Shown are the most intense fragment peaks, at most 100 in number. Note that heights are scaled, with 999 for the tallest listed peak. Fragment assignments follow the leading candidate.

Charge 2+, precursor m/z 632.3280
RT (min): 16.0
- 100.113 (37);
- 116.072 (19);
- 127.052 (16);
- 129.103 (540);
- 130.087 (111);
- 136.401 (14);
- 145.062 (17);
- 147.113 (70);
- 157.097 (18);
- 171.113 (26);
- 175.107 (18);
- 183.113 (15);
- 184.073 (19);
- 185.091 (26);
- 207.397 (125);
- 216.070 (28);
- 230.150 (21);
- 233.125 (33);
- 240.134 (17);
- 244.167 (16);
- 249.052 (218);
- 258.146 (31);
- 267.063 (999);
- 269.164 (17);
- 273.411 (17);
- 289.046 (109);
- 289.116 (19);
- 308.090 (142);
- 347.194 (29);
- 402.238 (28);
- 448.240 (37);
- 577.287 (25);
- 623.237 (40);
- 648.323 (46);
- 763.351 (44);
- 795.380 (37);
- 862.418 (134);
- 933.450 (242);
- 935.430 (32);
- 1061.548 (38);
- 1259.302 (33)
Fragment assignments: 147.113 is y1+ +K, 347.194 is y3+ +AE, 448.240 is y4+ +T, 577.287 is y5+ +E, 648.323 is y6+ +A, 763.351 is y7+ +D, 862.418 is y8+ +V, 933.450 is y9+ +A, 1061.548 is y10+ +K, 402.238 is b4+, 129.103 is y1-H2O+, 130.087 is y1-NH3+, 258.146 is y2-H2O+, 185.091 is b2-H2O+, 175.107 is a2+
ID: TTKAVDAETAEK
ID confidence: firm
Next best: none in contention
Mods: none; Elemental formula: C52H90N14O22; Theoretical neutral mass: 1262.6354 Da; Share of listed intensity explained: 40%; Backbone bonds with an ion: 9 of 11; Taxon: Streptococcus sp.; Measured neutral mass: 1262.641 Da; Termini: one end was not made by the enzyme

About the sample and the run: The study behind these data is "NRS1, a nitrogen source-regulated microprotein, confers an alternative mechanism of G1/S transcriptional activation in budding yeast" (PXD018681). The analysed material came from Saccharomyces cerevisiae. Sample details: strain: S288C (BY4741); material: cells; extract: anti-MYC immunoprecipitate. Protein digestion was performed with trypsin. Source instrument: Q Exactive HF.